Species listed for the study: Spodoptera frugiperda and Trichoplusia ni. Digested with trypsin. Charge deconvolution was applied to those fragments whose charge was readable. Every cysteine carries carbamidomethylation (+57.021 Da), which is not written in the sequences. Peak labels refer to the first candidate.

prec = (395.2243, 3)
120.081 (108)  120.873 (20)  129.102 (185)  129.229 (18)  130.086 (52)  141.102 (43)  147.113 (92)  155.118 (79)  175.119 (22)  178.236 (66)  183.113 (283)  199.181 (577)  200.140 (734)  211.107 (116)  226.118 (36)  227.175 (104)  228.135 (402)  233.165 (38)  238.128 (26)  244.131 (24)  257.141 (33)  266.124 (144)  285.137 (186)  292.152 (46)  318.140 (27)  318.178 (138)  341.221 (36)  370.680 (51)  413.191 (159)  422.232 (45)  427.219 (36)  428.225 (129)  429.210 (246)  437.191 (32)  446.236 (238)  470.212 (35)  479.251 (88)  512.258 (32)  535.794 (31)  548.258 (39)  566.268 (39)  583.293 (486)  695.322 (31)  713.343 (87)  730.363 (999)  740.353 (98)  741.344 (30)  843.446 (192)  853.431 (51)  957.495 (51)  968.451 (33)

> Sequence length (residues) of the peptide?
The peptide has 10 residues.

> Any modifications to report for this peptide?
No, none to report.

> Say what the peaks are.
- 147.11: y1 +K
- 318.18: y3 +GN
- 446.24: y4 +Q
- 583.29: y5 +H
- 292.15: y5 2+
- 730.36: y6 +F
- 843.45: y7 +I
- 422.23: y7 2+
- 957.50: y8 +N
- 479.25: y8 2+
- 535.79: y9 2+ +L
- 227.18: b2 +LL
- 341.22: b3 +N
- 129.10: y1-H2O
- 130.09: y1-NH3
- 244.13: y2-NH3
- 428.23: y4-H2O
- 429.21: y4-NH3
- 566.27: y5-NH3
- 713.34: y6-NH3
- 199.18: a2
- 200.14: int LN-CO
- 228.14: int LN
- 257.14: int FH-CO
- 266.12: int HQ
- 285.14: int FH
- 413.19: int FHQ
- 437.19: int HQGN
- 120.08: immonium F

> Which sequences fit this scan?
LLNIFHQGNK
Estimated confidence: secure